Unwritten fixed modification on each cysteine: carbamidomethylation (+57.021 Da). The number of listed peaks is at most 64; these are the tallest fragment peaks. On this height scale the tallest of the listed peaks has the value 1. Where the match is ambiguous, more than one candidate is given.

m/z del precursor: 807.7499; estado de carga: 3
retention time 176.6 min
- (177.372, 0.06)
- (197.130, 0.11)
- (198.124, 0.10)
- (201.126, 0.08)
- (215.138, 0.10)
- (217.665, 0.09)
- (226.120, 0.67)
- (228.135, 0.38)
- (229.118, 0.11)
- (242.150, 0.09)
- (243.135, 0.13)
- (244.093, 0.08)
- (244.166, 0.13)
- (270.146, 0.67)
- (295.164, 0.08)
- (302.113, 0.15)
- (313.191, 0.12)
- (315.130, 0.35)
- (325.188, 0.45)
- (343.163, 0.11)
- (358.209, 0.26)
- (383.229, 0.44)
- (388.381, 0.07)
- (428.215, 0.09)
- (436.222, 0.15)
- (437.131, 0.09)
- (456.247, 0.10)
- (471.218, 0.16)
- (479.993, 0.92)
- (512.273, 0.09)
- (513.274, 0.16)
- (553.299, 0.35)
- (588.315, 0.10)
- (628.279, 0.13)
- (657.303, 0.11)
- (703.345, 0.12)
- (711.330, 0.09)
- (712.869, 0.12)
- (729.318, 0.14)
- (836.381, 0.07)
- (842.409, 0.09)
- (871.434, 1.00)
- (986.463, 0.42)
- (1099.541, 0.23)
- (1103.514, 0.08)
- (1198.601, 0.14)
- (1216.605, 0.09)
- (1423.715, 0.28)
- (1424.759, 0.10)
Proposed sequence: (carb)-LAQDWLDIPQVLDPADMVNPK, 80%
Fragment assignments:
- b2, 228.135
- y2, 244.166
- internal AQD, 315.130
- internal PQV, 325.188
- y3, 358.209
- y8++, 436.222
- internal QVLD, 456.247
- b4, 471.218
- internal PQVLD, 553.299
- y5, 588.315
- internal PADMVN, 628.279
- b5, 657.303
- y6, 703.345
- y8, 871.434
- y9, 986.463
- y10, 1099.541
- y11, 1198.601
- y13, 1423.715

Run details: Taxonomy: Nematostella vectensis. The sample: material: whole polyps (3 females pooled); strain: North Carolina population; treatment: control (20 °C, normal conditions). Digestion enzyme: trypsin. These are HCD spectra acquired on Q Exactive.